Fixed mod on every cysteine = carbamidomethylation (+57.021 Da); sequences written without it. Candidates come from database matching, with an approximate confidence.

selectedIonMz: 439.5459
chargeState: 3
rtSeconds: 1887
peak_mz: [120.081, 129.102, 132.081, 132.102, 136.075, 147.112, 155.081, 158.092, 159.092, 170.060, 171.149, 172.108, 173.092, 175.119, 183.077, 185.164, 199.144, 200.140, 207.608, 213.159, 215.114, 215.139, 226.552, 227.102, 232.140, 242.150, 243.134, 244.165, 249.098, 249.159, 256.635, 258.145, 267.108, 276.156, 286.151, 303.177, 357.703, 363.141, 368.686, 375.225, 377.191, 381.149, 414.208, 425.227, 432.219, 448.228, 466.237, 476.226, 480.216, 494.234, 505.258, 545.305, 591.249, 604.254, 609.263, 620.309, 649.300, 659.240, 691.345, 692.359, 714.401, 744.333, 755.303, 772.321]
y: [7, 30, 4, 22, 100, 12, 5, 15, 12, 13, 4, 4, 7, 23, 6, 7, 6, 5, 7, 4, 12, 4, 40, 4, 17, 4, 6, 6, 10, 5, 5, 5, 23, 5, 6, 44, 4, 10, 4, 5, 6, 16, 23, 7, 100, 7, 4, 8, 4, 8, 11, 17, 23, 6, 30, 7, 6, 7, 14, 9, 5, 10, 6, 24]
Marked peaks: 136.075 -> Y immonium; 432.219 -> y4; 303.177 -> y3; 609.263 -> b5; 772.321 -> b6; 175.119 -> y1; 591.249 -> b5-H2O; 267.108 -> b2; 414.208 -> y4-H2O; 232.140 -> y2; 545.305 -> y5; 381.149 -> b3; 158.092 -> y1-NH3; 691.345 -> y6-NH3; 215.114 -> y2-NH3; 249.098 -> b2-H2O; 744.333 -> a6; 363.141 -> b3-H2O; 494.234 -> b4; 476.226 -> b4-H2O; 207.608 -> y4-H2O^2; 755.303 -> b6-NH3; 286.151 -> y3-NH3; 243.134 -> int IE; 480.216 -> int HNID; 215.139 -> int IE-CO; 466.237 -> a4
Putative peptide: EHNIDYIEAGR
Posterior probability: 99%
Error: +0.1 ppm
Explained intensity: 65%
Protein match: D-ornithine 4,5-aminomutase S subunit (Ferpe_1993, H9UEU8)
Position in protein: 92-102
Protein's organism: Fervidobacterium pennivorans

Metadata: The sample under study is from Fervidobacterium pennivorans DSM 9078. Sample details: strain: DSM 9078; genome: CP003260. Enzymatic digestion was performed using trypsin. What were the spectra measured on? Orbitrap Exploris 480.